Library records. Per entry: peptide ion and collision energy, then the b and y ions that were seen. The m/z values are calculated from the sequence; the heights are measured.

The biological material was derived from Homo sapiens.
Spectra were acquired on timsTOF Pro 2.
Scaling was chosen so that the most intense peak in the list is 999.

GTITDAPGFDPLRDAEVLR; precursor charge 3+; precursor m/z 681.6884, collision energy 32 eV
| 272.160 | 59 | b3
| 373.208 | 96 | b4
| 387.271 | 40 | y3
| 486.285 | 71 | y8^2+
| 488.235 | 66 | b5
| 516.314 | 25 | y4
| 534.812 | 369 | y9^2+
| 559.272 | 97 | b6
| 587.351 | 73 | y5
| 592.325 | 48 | y10^2+
| 665.859 | 69 | y11^2+
| 694.370 | 108 | y12^2+
| 702.378 | 36 | y6
| 713.346 | 32 | b8
| 742.896 | 999 | y13^2+
| 778.415 | 264 | y14^2+
| 835.928 | 587 | y15^2+
| 858.479 | 51 | y7
| 860.415 | 48 | b9
| 878.431 | 35 | b17^2+
| 886.452 | 623 | y16^2+
| 942.994 | 93 | y17^2+
| 1068.616 | 35 | y9
| 1185.579 | 29 | b12

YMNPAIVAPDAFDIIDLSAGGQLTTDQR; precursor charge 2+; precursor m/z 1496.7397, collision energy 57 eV
| 409.154 | 760 | b3
| 577.244 | 522 | b5
| 620.300 | 443 | y5
| 690.328 | 999 | b6
| 733.384 | 954 | y6
| 789.396 | 545 | b7
| 860.433 | 976 | b8
| 861.442 | 488 | y7
| 975.485 | 375 | y9
| 1046.522 | 715 | y10
| 1072.513 | 636 | b10
| 1133.555 | 590 | y11
| 1143.550 | 919 | b11
| 1290.619 | 102 | b12
| 1361.666 | 227 | y13
| 1518.730 | 318 | b14

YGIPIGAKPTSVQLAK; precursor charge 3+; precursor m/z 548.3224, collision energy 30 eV
| 221.092 | 244 | b2
| 334.176 | 180 | b3
| 422.250 | 374 | y8^2+
| 459.293 | 221 | y4
| 486.298 | 292 | y9^2+
| 499.787 | 203 | b10^2+
| 521.816 | 257 | y10^2+
| 543.303 | 201 | b11^2+
| 544.313 | 140 | b5
| 550.327 | 270 | y11^2+
| 606.869 | 280 | y12^2+
| 645.393 | 214 | y6
| 655.396 | 999 | y13^2+
| 711.938 | 191 | y14^2+
| 740.448 | 315 | y15^2+
| 746.441 | 61 | y7
| 843.493 | 592 | y8
| 971.588 | 323 | y9
| 1085.599 | 254 | b11
| 1099.647 | 155 | y11
| 1212.731 | 145 | y12
| 1422.868 | 23 | y14

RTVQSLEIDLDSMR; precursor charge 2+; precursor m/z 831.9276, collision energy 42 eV
| 306.159 | 325 | y2
| 357.224 | 148 | b3
| 393.191 | 677 | y3
| 485.283 | 156 | b4
| 508.218 | 169 | y4
| 572.315 | 193 | b5
| 621.302 | 999 | y5
| 685.399 | 220 | b6
| 736.329 | 344 | y6
| 814.442 | 175 | b7
| 849.413 | 126 | y7
| 927.526 | 75 | b8
| 978.456 | 99 | y8
| 1042.553 | 701 | b9
| 1091.540 | 140 | y9
| 1155.637 | 158 | b10
| 1178.572 | 180 | y10
| 1270.664 | 618 | b11
| 1306.631 | 91 | y11
| 1357.696 | 102 | b12
| 1488.736 | 161 | b13
| 1506.747 | 62 | y13

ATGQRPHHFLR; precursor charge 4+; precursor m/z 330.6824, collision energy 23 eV
| 230.114 | 47 | b3
| 286.669 | 713 | y4^2+
| 288.203 | 817 | y2
| 306.167 | 47 | b6^2+
| 355.198 | 468 | y5^2+
| 403.725 | 765 | y6^2+
| 435.271 | 999 | y3
| 443.226 | 479 | b8^2+
| 481.775 | 494 | y7^2+
| 514.273 | 437 | b5
| 545.805 | 484 | y8^2+
| 572.330 | 656 | y4
| 574.315 | 931 | y9^2+
| 611.326 | 281 | b6
| 709.389 | 276 | y5
| 748.385 | 146 | b7
| 806.442 | 427 | y6

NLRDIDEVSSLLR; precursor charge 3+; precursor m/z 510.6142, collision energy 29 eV
| 364.190 | 621 | b6^2+
| 401.287 | 459 | y3
| 488.319 | 414 | y4
| 499.262 | 481 | b4
| 575.351 | 999 | y5
| 674.420 | 584 | y6
| 727.373 | 355 | b6
| 856.416 | 688 | b7
| 918.489 | 348 | y8
| 955.484 | 281 | b8

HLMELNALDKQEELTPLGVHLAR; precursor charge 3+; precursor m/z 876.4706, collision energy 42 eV
| 251.150 | 776 | b2
| 382.191 | 567 | b3
| 431.767 | 547 | y8^2+
| 496.299 | 695 | y4
| 511.233 | 472 | b4
| 583.305 | 688 | b10^2+
| 595.367 | 385 | y5
| 603.354 | 567 | y11^2+
| 624.317 | 412 | b5
| 647.335 | 580 | b11^2+
| 652.389 | 574 | y6
| 711.856 | 770 | b12^2+
| 738.360 | 169 | b6
| 765.473 | 290 | y7
| 776.377 | 891 | b13^2+
| 795.952 | 972 | y14^2+
| 809.397 | 405 | b7
| 832.919 | 472 | b14^2+
| 853.465 | 520 | y15^2+
| 862.526 | 736 | y8
| 883.443 | 999 | b15^2+
| 910.007 | 635 | y16^2+
| 922.482 | 317 | b8
| 963.573 | 547 | y9
| 988.512 | 594 | b17^2+
| 1002.547 | 864 | y18^2+
| 1037.508 | 621 | b9
| 1076.657 | 857 | y10
| 1123.611 | 500 | y20^2+
| 1165.603 | 459 | b10
| 1189.131 | 959 | y21^2+
| 1205.700 | 506 | y11
| 1227.146 | 580 | b22^2+
| 1245.673 | 661 | y22^2+
| 1334.743 | 162 | y12
| 1462.801 | 412 | y13

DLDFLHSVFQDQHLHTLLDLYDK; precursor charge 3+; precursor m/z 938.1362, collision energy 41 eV
| 262.140 | 968 | y2
| 344.145 | 94 | b3
| 491.214 | 905 | b4
| 538.287 | 833 | y4
| 604.298 | 697 | b5
| 741.357 | 489 | b6
| 848.410 | 708 | b14^2+
| 879.482 | 448 | y7
| 927.457 | 229 | b8
| 1105.055 | 864 | y18^2+
| 1138.061 | 999 | b19^2+
| 1161.598 | 708 | y19^2+
| 1230.673 | 458 | y10
| 1292.645 | 312 | y21^2+